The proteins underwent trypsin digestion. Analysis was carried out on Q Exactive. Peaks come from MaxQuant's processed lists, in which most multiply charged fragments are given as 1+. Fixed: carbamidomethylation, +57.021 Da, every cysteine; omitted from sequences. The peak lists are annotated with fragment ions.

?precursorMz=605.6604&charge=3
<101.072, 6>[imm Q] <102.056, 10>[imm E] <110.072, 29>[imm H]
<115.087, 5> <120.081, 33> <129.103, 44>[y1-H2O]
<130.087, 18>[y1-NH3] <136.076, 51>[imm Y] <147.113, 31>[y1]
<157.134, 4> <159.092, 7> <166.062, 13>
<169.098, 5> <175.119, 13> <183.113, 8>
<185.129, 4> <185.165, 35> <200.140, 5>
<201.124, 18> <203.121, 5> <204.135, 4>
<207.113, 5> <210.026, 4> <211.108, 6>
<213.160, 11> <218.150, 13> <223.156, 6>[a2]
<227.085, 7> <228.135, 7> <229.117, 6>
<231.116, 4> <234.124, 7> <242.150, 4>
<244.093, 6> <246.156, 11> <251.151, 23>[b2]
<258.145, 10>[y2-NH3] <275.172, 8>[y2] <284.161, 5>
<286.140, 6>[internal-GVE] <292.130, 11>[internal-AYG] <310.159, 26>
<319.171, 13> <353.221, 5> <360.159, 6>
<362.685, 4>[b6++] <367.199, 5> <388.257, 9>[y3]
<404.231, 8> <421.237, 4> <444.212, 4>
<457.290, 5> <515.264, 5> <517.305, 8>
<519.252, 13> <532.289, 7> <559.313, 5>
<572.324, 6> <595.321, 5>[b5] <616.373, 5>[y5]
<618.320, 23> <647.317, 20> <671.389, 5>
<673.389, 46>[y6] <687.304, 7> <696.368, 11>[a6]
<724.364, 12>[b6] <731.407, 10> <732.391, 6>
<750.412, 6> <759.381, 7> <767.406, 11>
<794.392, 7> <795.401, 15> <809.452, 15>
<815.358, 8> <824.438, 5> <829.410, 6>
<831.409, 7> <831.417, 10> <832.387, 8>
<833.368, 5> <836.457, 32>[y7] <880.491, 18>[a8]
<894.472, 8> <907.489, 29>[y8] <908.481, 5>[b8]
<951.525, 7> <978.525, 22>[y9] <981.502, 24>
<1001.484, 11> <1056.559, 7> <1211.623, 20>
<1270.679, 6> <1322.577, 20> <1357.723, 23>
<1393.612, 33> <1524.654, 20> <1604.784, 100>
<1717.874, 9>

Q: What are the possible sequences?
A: IHSKEEIAAYGVELQK [high, 99%]